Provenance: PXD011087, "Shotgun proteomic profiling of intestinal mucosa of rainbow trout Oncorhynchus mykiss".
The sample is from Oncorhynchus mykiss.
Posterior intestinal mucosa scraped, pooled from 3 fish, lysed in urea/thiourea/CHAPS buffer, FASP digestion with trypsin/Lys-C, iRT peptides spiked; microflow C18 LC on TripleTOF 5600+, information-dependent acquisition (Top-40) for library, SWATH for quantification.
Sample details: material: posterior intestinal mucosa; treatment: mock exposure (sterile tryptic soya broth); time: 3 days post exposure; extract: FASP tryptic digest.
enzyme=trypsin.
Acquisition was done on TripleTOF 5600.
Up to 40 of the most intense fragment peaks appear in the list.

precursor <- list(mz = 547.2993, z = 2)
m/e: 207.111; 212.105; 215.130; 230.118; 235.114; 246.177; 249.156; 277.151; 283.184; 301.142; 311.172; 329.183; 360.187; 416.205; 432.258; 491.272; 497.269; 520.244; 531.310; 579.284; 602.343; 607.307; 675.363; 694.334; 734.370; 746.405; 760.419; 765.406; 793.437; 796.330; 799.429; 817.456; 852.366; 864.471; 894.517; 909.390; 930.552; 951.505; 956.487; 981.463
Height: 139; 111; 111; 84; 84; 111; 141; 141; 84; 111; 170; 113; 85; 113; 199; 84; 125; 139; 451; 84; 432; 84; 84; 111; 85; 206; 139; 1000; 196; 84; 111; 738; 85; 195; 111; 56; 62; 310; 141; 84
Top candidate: AASVYAVGEVK (99%)
Formula: C49H80N12O16 | Monoisotopic mass: 1092.5815 Da | Explained intensity: 41% | Bond coverage: 6 of 10 | Residues whose order the peaks leave open: V7-E9, V10-K11
Identified fragments: 212.105 [b3-H2O], 246.177 [y2], 311.172 [b4-H2O], 329.183 [b4], 531.310 [y5], 602.343 [y6], 765.406 [y7], 864.471 [y8], 951.505 [y9]